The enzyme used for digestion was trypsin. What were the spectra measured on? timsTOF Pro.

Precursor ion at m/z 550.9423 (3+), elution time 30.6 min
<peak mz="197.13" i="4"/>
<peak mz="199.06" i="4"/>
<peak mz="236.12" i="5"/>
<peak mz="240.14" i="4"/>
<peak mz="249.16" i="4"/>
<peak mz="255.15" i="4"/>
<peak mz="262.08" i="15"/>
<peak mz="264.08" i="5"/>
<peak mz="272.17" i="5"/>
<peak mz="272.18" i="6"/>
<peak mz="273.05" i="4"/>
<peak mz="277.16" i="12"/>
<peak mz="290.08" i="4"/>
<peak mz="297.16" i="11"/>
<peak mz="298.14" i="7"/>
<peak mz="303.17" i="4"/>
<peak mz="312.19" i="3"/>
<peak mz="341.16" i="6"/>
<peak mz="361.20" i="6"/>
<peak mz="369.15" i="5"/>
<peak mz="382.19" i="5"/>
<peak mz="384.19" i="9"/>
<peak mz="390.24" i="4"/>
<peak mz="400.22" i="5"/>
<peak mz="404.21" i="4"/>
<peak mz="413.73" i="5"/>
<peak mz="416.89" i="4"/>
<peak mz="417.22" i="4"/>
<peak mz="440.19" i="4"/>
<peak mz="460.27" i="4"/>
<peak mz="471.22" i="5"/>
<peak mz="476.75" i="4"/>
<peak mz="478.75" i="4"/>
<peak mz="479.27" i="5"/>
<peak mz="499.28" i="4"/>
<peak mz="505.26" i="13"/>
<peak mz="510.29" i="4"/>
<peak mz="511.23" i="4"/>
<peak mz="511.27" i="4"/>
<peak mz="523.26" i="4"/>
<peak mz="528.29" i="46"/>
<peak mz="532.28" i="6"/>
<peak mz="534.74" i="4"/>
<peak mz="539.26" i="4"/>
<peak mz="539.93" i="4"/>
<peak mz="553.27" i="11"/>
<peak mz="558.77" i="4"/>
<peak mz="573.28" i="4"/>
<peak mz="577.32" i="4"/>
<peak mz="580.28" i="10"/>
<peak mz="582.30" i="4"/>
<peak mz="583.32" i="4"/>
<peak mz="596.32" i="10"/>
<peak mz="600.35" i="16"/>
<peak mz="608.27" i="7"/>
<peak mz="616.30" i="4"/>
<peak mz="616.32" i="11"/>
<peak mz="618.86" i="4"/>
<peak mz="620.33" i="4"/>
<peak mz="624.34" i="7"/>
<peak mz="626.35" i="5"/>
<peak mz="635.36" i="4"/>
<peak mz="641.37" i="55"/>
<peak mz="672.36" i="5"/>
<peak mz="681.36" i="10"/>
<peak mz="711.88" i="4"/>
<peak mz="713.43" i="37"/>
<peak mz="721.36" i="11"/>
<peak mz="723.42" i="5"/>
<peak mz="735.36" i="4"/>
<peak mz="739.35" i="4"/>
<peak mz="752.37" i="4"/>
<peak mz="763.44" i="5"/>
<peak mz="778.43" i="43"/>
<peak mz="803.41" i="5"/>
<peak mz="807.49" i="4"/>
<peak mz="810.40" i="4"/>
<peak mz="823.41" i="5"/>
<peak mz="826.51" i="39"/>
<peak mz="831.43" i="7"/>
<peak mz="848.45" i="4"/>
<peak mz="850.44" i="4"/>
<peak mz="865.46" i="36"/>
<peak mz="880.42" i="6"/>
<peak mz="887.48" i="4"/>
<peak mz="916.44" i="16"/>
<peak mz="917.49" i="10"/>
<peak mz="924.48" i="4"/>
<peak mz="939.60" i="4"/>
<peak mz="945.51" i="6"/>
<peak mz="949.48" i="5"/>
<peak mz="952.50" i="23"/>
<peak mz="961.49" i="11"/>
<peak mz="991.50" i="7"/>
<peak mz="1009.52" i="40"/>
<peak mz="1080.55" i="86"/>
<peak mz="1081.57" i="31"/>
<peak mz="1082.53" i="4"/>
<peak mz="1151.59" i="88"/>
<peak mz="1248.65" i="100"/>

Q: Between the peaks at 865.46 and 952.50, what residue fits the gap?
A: Measured gap 87.04 versus residue mass 87.03: a match to serine (S).

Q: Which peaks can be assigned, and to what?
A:
272.17 → y_2 +PR
528.29 → y_4 +QQ
641.37 → y_5 +L
778.43 → y_6 +H
865.46 → y_7 +S
952.50 → y_8 +S
476.75 → y_8(2+)
1009.52 → y_9 +G
505.26 → y_9(2+)
1080.55 → y_10 +A
1151.59 → y_11 +A
1248.65 → y_12 +P
681.36 → y_13(2+) +L
290.08 → b_2 +DC(pam)
255.15 → y_2-NH3
511.27 → y_4-NH3
624.34 → y_5-NH3
848.45 → y_7-NH3
991.50 → y_9-H2O
616.30 → y_12-NH3(2+)
672.36 → y_13-H2O(2+)
262.08 → a_2
240.14 → int. PAA
297.16 → int. PAAG
369.15 → int. GSSH
384.19 → int. PAAGS

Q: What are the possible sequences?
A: DC(pam)LPAAGSSHLQQPR (prob. 0.99)